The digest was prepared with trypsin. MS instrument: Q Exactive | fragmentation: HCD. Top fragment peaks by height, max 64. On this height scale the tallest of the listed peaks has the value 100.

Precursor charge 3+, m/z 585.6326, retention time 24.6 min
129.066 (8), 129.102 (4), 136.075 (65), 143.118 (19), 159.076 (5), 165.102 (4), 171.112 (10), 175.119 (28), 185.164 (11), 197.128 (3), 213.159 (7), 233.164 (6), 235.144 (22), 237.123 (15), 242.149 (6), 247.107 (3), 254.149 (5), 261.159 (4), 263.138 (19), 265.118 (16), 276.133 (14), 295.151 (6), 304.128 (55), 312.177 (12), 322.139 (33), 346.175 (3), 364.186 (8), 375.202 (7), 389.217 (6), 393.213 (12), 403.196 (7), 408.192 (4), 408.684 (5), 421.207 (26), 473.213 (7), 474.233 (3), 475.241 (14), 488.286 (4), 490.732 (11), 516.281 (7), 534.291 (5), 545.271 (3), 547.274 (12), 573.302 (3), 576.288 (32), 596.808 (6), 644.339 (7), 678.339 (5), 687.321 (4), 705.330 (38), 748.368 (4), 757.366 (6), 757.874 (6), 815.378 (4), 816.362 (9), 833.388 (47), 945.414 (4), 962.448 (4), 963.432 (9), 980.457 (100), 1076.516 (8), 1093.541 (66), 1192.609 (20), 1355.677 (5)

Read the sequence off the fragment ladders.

The precursor ion at m/z 585.6326 carries charge 3+, so its neutral mass is 1753.876 Da.

y-ion ladder, read starting at the C-terminus, from H2O plus a proton (19.018):
y1 175.119: +156.101 = R
y2 312.177: +137.058 = H
y3 475.241: +163.064 = Y
y4 576.288: +101.047 = T
y5 705.330: +129.042 = E
y6 833.388: +128.058 = Q
y7 980.457: +147.069 = F
y8 1093.541: +113.084 = L/I
y9 1192.609: +99.068 = V
y10 1355.677: +163.068 = Y
Delta (MH+ - last y): 399.21 = residues not identified by this step

For the b series, read from the N-terminus and start from a proton (1.007):
b? 129.066: +128.059 = tentatively Q, or A + G, order unknown
b? 242.149: +113.083 = L/I

From b 242.149, y 1355.677 and the neutral mass: 158.06 = tentatively A + S, or G + T, order unknown

Together the steps give <gap 128.059>L<gap 158.06>YVLFQETYHR, with each open stretch written as its mass. L stands for leucine or isoleucine, which have the same mass.

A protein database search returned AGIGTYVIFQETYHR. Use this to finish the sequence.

The gap of 128.059 is AG, calculated 128.059.
The gap of 158.06 is GT, calculated 158.069.
Its calculated mass is 1753.879 Da, and the precursor gives 1753.876.

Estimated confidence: 99%
Explained peaks:
| m/z | ion |
|---|---|
| 980.46 | y(7) |
| 1093.54 | y(8) |
| 136.08 | immonium Y |
| 304.13 | int GTY-H2O |
| 833.39 | y(6) |
| 705.33 | y(5) |
| 322.14 | int GTY |
| 576.29 | y(4) |
| 175.12 | y(1) |
| 421.21 | int GTYV |
| 235.14 | int YV-CO |
| 1192.61 | y(9) |
| 143.12 | int GI-CO |
| 263.14 | int YV |
| 265.12 | int TY |
| 237.12 | int TY-CO |
| 475.24 | y(3) |
| 276.13 | int FQ |
| 312.18 | y(2) |
| 547.27 | y(8)^2 |
| 490.73 | y(7)^2 |
| 185.16 | int VI-CO |
| 171.11 | int GI |
| 816.36 | y(6)-NH3 |
| 963.43 | y(7)-NH3 |
| 364.19 | int TYV |
| 129.07 | b(2) |
| 1076.52 | y(8)-NH3 |
| 644.34 | b(7)-H2O |
| 213.16 | int VI |
| 596.81 | y(9)^2 |
| 233.16 | int IF-CO |
| 242.15 | b(3) |
| 389.22 | int IFQ |
| 295.15 | y(2)-NH3 |
| 678.34 | y(10)^2 |
| 159.08 | int GT |
| 1355.68 | y(10) |
| 408.68 | y(6)-NH3^2 |
| 748.37 | y(12)-H2O^2 |
| 815.38 | y(6)-H2O |
| 408.19 | y(6)-H2O^2 |
| 261.16 | int IF |
| 488.29 | int VIFQ |
| 962.45 | y(7)-H2O |
| 687.32 | y(5)-H2O |
| 545.27 | b(6)-H2O |
| 247.11 | int TY-H2O |
| 346.18 | int TYV-H2O |